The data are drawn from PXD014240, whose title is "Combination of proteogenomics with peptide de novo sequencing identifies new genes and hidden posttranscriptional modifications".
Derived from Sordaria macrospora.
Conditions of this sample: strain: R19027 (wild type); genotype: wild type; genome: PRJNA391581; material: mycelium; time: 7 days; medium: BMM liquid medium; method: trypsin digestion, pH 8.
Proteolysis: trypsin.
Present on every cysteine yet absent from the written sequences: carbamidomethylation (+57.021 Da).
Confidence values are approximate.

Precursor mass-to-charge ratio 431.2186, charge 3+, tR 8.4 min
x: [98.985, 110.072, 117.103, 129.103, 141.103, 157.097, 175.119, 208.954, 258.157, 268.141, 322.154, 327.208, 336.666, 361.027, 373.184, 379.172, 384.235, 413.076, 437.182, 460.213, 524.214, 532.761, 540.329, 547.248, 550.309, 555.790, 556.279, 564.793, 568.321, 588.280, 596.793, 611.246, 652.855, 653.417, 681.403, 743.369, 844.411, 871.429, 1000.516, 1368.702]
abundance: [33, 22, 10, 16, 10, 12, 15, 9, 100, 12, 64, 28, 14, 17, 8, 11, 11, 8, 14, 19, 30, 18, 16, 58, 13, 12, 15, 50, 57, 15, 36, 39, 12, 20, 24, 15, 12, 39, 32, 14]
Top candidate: VQRPSLSSN(deam)M(ox)R [near certain]
Chemical formula: C51H90N18O19S
Monoisotopic mass: 1290.6350 Da
Mass error: -0.8 ppm
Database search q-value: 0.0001
Species: Sordaria macrospora
Measured neutral mass: 1290.634 Da
Order not fixed by the main ion series: P4-S5
Peak identities:
175.12,y1
258.16,y2-CH4SO
322.15,y2
373.18,y3-CH4SO
384.24,b3
437.18,y3
460.21,y4-CH4SO
524.21,y4
532.76,y9²⁺
540.33,a5
547.25,y5-CH4SO
550.31,b5-H2O
564.79,y10-CH4SO²⁺
568.32,b5
588.28,y10-NH3²⁺
596.79,y10²⁺
611.25,y5
681.40,b6
844.41,y8-CH4SO
1000.52,y9-CH4SO